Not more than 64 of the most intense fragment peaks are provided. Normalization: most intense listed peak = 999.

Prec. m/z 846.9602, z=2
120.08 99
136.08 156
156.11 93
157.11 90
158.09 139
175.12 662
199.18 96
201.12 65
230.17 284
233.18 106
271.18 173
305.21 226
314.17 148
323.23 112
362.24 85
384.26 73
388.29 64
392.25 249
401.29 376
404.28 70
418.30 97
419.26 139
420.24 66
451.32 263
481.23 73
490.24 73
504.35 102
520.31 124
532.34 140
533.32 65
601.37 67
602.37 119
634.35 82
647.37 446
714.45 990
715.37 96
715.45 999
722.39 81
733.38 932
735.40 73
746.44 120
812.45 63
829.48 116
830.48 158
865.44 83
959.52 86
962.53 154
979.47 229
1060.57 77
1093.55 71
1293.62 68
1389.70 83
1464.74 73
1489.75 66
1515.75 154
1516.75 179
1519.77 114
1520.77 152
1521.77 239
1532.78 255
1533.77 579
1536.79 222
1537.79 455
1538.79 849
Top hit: (tmtpro)-SQNTEDLAELIR (secure, 99%)
Modifications: a TMTpro tag on the N-terminus
Formula: C65[13C]7H122N18[15N]2O26
Calculated monoisotopic mass: 1691.9015 Da
Precursor error: +2.6 ppm
Explained intensity: 30%
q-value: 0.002
Peak labels: 175.12 -> y(1); 401.29 -> y(3); 601.37 -> y(5); 714.45 -> y(6); 829.48 -> y(7); 392.25 -> b(1); 520.31 -> b(2); 634.35 -> b(3); 735.40 -> b(4); 979.47 -> b(6); 157.11 -> y(1)-H2O; 158.09 -> y(1)-NH3; 271.18 -> y(2)-NH3; 384.26 -> y(3)-NH3; 812.45 -> y(7)-NH3; 314.17 -> internal-LAE; 305.21 -> tag ion

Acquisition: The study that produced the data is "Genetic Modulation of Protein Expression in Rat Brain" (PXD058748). The sample is from Rattus norvegicus. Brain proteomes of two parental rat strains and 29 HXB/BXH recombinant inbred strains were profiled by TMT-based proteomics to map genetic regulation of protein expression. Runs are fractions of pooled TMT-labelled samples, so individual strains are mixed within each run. Conditions of this sample: material: whole brain. Digestion: trypsin. The instrument in this experiment was Orbitrap Fusion; ions were fragmented by HCD.